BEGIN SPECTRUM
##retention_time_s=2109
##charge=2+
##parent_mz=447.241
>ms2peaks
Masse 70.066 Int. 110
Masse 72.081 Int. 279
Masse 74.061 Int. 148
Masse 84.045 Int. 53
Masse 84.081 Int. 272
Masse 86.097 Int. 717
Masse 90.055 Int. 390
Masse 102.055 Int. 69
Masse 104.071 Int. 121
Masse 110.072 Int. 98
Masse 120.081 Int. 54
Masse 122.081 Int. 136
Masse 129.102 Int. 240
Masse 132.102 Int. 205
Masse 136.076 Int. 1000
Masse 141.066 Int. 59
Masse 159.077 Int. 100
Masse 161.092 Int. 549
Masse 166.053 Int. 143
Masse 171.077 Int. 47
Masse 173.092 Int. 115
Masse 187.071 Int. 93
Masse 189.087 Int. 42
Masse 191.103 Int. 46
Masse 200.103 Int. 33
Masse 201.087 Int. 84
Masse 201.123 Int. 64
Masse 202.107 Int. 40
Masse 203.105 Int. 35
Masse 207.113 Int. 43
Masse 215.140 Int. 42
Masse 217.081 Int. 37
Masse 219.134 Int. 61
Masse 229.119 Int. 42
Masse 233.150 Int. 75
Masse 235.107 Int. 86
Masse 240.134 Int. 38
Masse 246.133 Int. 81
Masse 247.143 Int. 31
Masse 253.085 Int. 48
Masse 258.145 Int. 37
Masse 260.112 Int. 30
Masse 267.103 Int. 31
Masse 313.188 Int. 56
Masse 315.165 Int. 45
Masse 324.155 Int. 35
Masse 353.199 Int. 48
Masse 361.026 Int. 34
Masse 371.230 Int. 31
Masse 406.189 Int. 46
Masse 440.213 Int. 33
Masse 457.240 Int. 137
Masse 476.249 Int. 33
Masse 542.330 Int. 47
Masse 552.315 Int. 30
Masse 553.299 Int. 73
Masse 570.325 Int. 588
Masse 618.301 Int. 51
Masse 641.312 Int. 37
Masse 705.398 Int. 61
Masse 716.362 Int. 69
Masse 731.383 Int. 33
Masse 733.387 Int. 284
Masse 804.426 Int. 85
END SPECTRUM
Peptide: KEAQLYAA [99%]
Bond coverage: 5 of 7; Species: Homo sapiens; Neutral mass: 892.467 Da; Order taken from the database: K1-E2, A3-Q4
Peak annotations:
* 84.045 = E-H2O immonium
* 84.081 = K-NH3 immonium
* 86.097 = L/I immonium
* 90.055 = y1
* 102.055 = E immonium
* 136.076 = Y immonium
* 161.092 = y2
* 173.092 = int EA-CO
* 200.103 = int AQ
* 201.087 = int EA
* 207.113 = int YA-CO
* 235.107 = int YA
* 240.134 = b2-H2O
* 258.145 = b2
* 313.188 = int AQL
* 324.155 = y3
* 440.213 = b4-NH3
* 457.240 = b4
* 476.249 = int AQLY
* 542.330 = a5
* 552.315 = b5-H2O
* 553.299 = b5-NH3
* 570.325 = b5
* 705.398 = a6
* 716.362 = b6-NH3
* 733.387 = b6
* 804.426 = b7

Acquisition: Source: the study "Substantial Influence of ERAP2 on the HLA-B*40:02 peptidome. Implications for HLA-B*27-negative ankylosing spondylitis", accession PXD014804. This one is from Homo sapiens. The study asks how the aminopeptidase ERAP2 shapes the peptide repertoire presented by HLA-B*40:02, an MHC class I allele linked to ankylosing spondylitis. HLA-B*40:02-bound peptides from wild-type and CRISPR ERAP2-knockout C1R-B*40:02 transfectant cells were compared by label-free quantitative LC-MS/MS, with three independent preparations per cell line. Data were acquired on peptides that had not been treated with a protease. Note that the data were acquired on Q Exactive with HCD fragmentation.